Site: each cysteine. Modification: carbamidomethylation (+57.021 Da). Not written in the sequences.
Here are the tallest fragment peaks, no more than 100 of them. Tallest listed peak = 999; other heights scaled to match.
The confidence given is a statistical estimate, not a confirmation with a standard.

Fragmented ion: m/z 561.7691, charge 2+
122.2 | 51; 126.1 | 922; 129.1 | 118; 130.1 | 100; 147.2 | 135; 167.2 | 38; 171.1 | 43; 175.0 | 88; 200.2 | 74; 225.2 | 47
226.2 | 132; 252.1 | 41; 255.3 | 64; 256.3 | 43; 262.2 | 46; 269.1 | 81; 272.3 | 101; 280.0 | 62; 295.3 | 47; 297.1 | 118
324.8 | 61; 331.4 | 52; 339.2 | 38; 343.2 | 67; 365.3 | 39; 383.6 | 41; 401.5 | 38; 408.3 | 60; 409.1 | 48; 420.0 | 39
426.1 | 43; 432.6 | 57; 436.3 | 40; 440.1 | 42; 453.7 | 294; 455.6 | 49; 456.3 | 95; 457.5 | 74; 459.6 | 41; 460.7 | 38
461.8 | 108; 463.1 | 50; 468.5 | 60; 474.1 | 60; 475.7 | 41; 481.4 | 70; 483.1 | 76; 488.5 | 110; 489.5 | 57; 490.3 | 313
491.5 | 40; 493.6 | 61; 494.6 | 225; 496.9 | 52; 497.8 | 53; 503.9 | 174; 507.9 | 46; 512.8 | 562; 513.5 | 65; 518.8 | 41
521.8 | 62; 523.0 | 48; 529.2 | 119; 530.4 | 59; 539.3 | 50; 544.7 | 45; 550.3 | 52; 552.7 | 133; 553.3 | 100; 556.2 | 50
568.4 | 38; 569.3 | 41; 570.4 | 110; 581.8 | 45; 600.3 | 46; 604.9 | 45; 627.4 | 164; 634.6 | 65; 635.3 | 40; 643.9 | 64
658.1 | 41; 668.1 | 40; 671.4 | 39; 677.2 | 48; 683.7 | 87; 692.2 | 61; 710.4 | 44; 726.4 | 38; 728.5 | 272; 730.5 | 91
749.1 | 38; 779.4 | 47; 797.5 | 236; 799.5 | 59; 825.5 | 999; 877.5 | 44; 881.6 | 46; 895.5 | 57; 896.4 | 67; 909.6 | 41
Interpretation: QVS(ph)AGAERPK
Estimated probability: 99%
PTMs: phosphorylation on S3 | Chemical formula: C43H76N15O18P
Assignments: 129.1 [y1-H2O] | 147.2 [y1] | 200.2 [a2] | 226.2 [y2-H2O] | 297.1 [b3-H3PO4] | 512.8 [precursor-H3PO4++] | 529.2 [y4] | 552.7 [precursor-H2O++] | 600.3 [y5] | 710.4 [y7-H2O] | 728.5 [y7] | 797.5 [y8-H3PO4] | 877.5 [y8-H2O] | 896.4 [y9-H3PO4]

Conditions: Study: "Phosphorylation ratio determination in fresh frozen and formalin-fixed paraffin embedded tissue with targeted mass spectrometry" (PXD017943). Biological source: Homo sapiens. Sample details: material: formalin-fixed paraffin-embedded brain tissue; clinical group: glioblastoma multiforme. Mass spectrometer used: Orbitrap Fusion Lumos. Fragment masses are of low resolution, good to about 0.5 m/z.